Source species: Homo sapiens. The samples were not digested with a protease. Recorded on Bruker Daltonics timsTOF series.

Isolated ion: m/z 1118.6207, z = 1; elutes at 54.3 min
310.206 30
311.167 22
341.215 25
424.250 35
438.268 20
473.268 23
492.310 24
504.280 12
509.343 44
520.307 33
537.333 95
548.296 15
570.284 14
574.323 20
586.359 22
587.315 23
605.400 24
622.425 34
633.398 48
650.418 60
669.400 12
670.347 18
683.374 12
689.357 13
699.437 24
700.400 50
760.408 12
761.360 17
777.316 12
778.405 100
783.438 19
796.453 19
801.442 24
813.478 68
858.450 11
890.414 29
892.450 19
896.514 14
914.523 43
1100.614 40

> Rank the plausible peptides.
LLNPVIYTW
ID confidence: 0.99

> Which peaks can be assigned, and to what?
- y6, 778.405
- y7, 892.450
- b3, 341.215
- b4, 438.268
- b5, 537.333
- b6, 650.418
- b7, 813.478
- b8, 914.523
- b5-NH3, 520.307
- b6-NH3, 633.398
- b7-NH3, 796.453
- b8-H2O, 896.514
- a5, 509.343
- a6, 622.425
- p-H2O, 1100.614
- int PVI, 310.206
- int NPV, 311.167
- int LNPV, 424.250
- int PVIY, 473.268
- int PVIYT, 574.323

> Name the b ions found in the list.
b3, b4, b5, b6, b7 and b8.

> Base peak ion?
The identity of the m/z 778.405 peak is y6: the last 6 residues (PVIYTW), charge 1+.